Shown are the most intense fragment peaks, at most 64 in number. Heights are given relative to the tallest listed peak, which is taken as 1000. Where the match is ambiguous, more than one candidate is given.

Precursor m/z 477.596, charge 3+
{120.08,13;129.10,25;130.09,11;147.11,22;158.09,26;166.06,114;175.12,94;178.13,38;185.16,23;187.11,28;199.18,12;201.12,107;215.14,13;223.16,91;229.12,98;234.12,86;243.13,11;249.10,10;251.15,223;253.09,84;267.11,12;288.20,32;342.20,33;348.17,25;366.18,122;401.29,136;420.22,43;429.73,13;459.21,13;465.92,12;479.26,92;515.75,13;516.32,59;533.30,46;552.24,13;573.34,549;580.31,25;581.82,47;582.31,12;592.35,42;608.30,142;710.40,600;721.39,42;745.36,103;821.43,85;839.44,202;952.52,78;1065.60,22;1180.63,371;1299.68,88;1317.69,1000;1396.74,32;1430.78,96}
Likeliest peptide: LHDLLEHGDILR - 0.99
Modifications: none; Theoretical neutral mass: 1429.7678 Da; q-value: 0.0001; Protein's organism: Trichoplusia ni; Measured neutral mass: 1429.766 Da; Stretches of unproven order: none
Peaks accounted for: 175.12 -> y1+ +R, 288.20 -> y2+ +L, 401.29 -> y3+ +I, 516.32 -> y4+ +D, 573.34 -> y5+ +G, 710.40 -> y6+ +H, 839.44 -> y7+ +E, 420.22 -> y7++, 952.52 -> y8+ +L, 1065.60 -> y9+ +L, 533.30 -> y9++, 1180.63 -> y10+ +D, 1317.69 -> y11+ +H, 251.15 -> b2+ +LH, 366.18 -> b3+ +D, 479.26 -> b4+ +L, 592.35 -> b5+ +L, 721.39 -> b6+ +E, 429.73 -> b7++ +H, 515.75 -> b9++ +GD, 158.09 -> y1-NH3+, 821.43 -> y7-H2O+, 581.82 -> y10-H2O++, 582.31 -> y10-NH3++, 1299.68 -> y11-H2O+, 348.17 -> b3-H2O+, 223.16 -> a2+, 1430.78 -> precursor+, 201.12 -> DL-CO internal, 215.14 -> LE-CO internal, 229.12 -> DL internal, 243.13 -> LE internal, 249.10 -> EH-H2O internal, 253.09 -> HD internal, 267.11 -> EH internal, 342.20 -> DLL internal

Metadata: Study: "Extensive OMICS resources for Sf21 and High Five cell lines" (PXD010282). Species listed for the study: Spodoptera frugiperda and Trichoplusia ni. Experimental condition: strain: High Five; material: cells; extract: tryptic peptides, high pH reversed-phase prefractionated; method: MaxQuant Andromeda peak list, HCD FTMS. Protein digestion was performed with trypsin. Charge deconvolution was applied to those fragments whose charge was readable.